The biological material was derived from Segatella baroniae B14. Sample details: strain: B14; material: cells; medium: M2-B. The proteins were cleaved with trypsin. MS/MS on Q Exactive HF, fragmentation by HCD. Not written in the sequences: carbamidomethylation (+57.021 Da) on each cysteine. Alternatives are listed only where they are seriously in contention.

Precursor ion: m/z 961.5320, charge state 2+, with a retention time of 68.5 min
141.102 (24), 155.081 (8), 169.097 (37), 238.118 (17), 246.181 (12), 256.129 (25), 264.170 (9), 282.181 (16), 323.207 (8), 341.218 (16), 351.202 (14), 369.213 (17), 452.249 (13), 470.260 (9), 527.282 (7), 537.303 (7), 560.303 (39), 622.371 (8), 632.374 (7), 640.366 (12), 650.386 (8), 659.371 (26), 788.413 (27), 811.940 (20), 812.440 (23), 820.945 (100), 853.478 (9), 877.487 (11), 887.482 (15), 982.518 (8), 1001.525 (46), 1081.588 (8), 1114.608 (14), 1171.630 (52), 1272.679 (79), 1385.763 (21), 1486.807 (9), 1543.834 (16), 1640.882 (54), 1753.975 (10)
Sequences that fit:
  APLPGTITGINVEVGQEVK, 0.99
Molecular formula: C85H144N22O28
Monoisotopic mass: 1921.0520 Da
Backbone bonds with an ion: 14 of 18
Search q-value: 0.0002
From protein: Methylmalonyl-CoA decarboxylase, gamma subunit (mmdC, D8DWA6)
Protein positions: 77-95
Precursor neutral mass: 1921.049 Da
Peaks accounted for: 246.18 is y2, 560.30 is y5, 659.37 is y6, 788.41 is y7, 887.48 is y8, 1001.53 is y9, 1114.61 is y10, 1171.63 is y11, 1272.68 is y12, 1385.76 is y13, 1486.81 is y14, 1543.83 is y15, 1640.88 is y16, 820.95 is y16++, 1753.98 is y17, 877.49 is y17++, 169.10 is b2, 282.18 is b3, 537.30 is b6, 650.39 is b7, 811.94 is y16-H2O++, 264.17 is b3-H2O, 632.37 is b7-H2O, 141.10 is a2, 155.08 is int. PG, 238.12 is int. PGT-H2O, 256.13 is int. PGT, 369.21 is int. LPGT, 470.26 is int. PGTIT, 527.28 is int. PGTITG, 812.44 is y16-H2O++ M+1